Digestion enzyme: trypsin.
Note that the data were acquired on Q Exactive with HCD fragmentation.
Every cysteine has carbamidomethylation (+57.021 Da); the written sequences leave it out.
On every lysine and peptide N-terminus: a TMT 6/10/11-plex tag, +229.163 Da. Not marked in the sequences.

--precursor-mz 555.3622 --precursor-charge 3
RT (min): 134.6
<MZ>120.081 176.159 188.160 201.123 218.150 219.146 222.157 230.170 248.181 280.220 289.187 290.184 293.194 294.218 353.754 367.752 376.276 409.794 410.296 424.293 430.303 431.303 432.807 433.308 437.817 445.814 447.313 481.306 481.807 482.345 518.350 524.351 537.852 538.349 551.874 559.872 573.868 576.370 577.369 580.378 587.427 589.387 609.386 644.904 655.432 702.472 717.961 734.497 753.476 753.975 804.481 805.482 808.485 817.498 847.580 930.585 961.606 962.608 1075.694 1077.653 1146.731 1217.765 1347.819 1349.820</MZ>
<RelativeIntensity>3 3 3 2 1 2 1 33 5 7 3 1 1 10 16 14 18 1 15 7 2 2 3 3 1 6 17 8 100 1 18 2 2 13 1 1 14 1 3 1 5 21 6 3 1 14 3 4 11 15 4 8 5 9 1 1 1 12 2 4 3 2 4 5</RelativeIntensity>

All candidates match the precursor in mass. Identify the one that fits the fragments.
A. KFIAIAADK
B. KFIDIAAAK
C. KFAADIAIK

B
Compare the matched b and y ions: 12 for A, 23 for B and 8 for C.

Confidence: 0.99
Fragment assignments: b4 2+ (481.807), whole tag (230.170), y4 (589.387), y3 (518.350), y1 (376.276), y2 (447.313), y5 (702.472), b6 2+ (573.868), b2 2+ (367.752), b5 2+ (538.349), b4 (962.608), b1 2+ (294.218), y6 (817.498), b3 2+ (424.293), b7 2+ (609.386), b1 (587.427), y8 (1077.653), b2 (734.497), b8 2+ (644.904), immonium F (120.081), b6 (1146.731), b5 (1075.694), b7 (1217.765), y7 (930.585), b3 (847.580)